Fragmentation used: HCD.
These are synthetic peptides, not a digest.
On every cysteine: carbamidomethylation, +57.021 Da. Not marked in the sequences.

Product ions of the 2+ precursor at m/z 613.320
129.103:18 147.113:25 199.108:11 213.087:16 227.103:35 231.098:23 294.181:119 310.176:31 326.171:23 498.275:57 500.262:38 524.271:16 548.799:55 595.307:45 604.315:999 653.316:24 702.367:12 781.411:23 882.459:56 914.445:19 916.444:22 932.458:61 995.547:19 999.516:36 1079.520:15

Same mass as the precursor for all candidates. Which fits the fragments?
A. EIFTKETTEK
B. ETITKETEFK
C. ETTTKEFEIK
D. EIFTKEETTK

Option B. How many b and y ions match? 4 for A, 13 for B, 6 for C and 4 for D.

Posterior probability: 99%
Assignments:
mz,ion
147.113,y1
294.181,y2
524.271,y4
653.316,y5
781.411,y6
882.459,y7
995.547,y8
498.275,y8(2+)
548.799,y9(2+)
231.098,b2
702.367,b6
932.458,b8
1079.520,b9
129.103,y1-H2O
213.087,b2-H2O
326.171,b3-H2O
914.445,b8-H2O
604.315,p-H2O(2+)